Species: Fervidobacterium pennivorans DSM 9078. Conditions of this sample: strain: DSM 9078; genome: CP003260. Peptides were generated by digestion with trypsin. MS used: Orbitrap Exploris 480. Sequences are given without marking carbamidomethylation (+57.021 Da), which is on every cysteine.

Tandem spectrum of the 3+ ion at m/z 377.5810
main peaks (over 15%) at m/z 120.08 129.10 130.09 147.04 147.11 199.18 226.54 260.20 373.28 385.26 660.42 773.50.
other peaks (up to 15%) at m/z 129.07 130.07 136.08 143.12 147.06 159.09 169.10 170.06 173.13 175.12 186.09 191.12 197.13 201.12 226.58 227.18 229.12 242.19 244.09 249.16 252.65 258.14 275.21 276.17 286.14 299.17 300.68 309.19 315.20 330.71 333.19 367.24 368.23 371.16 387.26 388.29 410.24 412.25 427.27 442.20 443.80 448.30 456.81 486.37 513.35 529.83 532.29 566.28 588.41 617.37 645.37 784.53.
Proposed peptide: AFKGQLILLK
Certainty: 99%
Mods: none
Elemental formula: C55H95N13O12
Theoretical neutral mass: 1129.7223 Da
Mass error: -1.0 ppm
Cleavages seen: 7 of 9
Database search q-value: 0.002
Order not fixed by the main ion series: A1-F2, G4-Q5
Explained peaks:
m/z 129.10: y1-H2O
m/z 147.11: y1
m/z 120.08: imm. F
m/z 260.20: y2
m/z 373.28: y3
m/z 130.09: y1-NH3
m/z 784.53: y7
m/z 191.12: a2
m/z 645.37: b6
m/z 532.29: b5
m/z 456.81: y8(2+)
m/z 486.37: y4
m/z 242.19: y2-H2O
m/z 299.17: int. GQL
m/z 427.27: b8-H2O(2+)
m/z 333.19: int. FKG
m/z 412.25: int. GQLI
m/z 617.37: a6
m/z 448.30: y8-NH3(2+)
Probable co-eluting peptide: AGDILFKPLR/3 at m/z 377.23, with b2 129.07, y1 175.12, b3 244.09, y3 385.26, y4 513.35, y5 660.42, y6 773.50